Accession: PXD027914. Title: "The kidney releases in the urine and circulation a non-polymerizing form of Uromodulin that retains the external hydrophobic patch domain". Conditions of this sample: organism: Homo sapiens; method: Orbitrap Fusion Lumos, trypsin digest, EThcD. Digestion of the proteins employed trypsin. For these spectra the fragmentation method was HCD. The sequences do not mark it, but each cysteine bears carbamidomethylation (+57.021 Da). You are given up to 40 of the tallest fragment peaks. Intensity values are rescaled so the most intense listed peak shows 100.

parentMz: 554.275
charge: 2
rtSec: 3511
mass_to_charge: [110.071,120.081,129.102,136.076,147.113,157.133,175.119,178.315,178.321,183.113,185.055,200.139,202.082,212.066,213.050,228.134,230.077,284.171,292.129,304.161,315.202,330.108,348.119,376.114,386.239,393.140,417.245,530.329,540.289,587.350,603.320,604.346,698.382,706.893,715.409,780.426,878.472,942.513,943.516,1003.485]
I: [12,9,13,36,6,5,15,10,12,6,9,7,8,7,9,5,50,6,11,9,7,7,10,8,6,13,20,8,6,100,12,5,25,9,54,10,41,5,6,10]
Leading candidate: DNYQGLLER, confident
Intensity explained: 68%
Order not shown by the fragments: D1-N2
Peak identities: 587.350 (y5), 715.409 (y6), 230.077 (b2), 878.472 (y7), 136.076 (imm(Y)), 698.382 (y6-NH3), 417.245 (y3), 175.119 (y1), 393.140 (b3), 292.129 (YQ internal), 213.050 (b2-NH3), 304.161 (y2), 376.114 (b3-NH3), 202.082 (a2), 530.329 (y4), 212.066 (b2-H2O)